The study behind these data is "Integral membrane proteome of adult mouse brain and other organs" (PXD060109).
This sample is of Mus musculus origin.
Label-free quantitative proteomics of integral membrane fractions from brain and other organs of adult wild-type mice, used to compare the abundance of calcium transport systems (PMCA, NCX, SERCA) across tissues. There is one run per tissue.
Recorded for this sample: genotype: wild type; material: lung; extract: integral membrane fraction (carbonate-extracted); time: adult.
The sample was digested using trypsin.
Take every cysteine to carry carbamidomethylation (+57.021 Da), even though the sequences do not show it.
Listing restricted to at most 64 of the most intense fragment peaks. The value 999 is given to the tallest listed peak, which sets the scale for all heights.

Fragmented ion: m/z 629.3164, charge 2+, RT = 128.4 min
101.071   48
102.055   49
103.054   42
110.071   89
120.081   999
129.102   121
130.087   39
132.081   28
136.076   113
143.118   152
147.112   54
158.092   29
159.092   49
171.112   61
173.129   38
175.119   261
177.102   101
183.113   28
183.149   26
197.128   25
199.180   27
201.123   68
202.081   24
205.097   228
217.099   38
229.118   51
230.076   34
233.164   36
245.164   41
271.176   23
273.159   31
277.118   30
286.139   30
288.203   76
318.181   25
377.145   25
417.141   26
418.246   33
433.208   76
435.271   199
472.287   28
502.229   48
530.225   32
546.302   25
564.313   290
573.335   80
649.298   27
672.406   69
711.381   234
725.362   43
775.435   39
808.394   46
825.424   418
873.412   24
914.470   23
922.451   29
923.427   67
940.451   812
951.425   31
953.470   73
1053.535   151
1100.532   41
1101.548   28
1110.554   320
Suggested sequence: FGIDNFEFIR
Chance of being right: 99%
Monoisotopic mass: 1256.6190 Da
Mass error: -0.6 ppm
Matched intensity: 77%
Bond coverage: 9 of 9
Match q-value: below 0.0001
Source protein: Protein kinase C eta type (Prkch, P23298)
Location: 350-359
Species: Mus musculus
Interpreted peaks:
mz,ion
120.081,imm. F
940.451,y7
825.424,y6
1110.554,y9
564.313,y4
175.119,y1
711.381,y5
205.097,b2
435.271,y3
143.118,int(GI-CO)
1053.535,y8
177.102,a2
288.203,y2
433.208,b4
201.123,int(ID-CO)
923.427,y7-NH3
171.112,int(GI)
229.118,int(ID)
102.055,imm. E
808.394,y6-NH3
230.076,int(DN)
418.246,y3-NH3
530.225,b5-NH3
286.139,int(GID)
277.118,int(FE)
158.092,y1-NH3
318.181,b3
377.145,int(DNF)
546.302,y4-H2O
202.081,int(DN-CO)
271.176,y2-NH3